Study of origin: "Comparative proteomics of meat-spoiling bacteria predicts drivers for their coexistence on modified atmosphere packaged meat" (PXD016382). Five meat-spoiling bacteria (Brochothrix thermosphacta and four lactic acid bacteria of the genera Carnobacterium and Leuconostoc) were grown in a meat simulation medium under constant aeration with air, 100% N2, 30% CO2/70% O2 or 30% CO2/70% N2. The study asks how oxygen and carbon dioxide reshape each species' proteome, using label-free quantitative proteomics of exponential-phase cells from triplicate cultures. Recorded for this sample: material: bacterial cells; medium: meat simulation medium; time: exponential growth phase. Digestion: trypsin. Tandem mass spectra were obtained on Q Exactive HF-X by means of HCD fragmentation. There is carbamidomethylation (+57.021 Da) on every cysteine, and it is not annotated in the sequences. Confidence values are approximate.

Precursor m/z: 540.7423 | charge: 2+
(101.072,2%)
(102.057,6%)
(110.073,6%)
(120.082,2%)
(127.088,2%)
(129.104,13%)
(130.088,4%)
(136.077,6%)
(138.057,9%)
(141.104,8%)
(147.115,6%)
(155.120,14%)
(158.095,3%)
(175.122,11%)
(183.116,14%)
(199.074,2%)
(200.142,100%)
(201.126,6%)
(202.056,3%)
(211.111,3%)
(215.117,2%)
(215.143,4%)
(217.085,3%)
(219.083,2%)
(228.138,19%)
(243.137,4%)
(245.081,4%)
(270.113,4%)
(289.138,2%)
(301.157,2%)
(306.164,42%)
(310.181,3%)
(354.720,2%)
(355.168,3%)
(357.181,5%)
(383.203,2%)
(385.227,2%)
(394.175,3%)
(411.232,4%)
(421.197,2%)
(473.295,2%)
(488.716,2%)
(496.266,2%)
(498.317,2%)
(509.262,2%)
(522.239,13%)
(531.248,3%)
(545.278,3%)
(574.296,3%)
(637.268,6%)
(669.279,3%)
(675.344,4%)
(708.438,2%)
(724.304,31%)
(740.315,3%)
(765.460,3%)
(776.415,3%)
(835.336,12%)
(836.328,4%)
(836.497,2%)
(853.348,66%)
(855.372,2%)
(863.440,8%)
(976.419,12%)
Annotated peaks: Imm-E (102.057), y1-NH3 (158.095), y1 (175.122), ES-H2O internal (199.074), a2 (200.142), b2-NH3 (211.111), IE-CO internal (215.143), ES internal (217.085), b2 (228.138), IE internal (243.137), y2-NH3 (289.138), y2 (306.164), b3 (357.181), y3 (421.197), y4 (522.239), y5 (637.268), y6 (724.304), y7-H2O (835.336), y7-NH3 (836.328), y7 (853.348)
Top candidate: NIESDTDMR
Confidence in the match: 0.99
Chemical formula: C41H69N13O19S | Calculated mass: 1079.4553 Da | Error: +13.6 ppm | Source protein: Flotillin-like protein FloA (yqfA, A0A1D2LVS8) | Precursor neutral mass: 1079.470 Da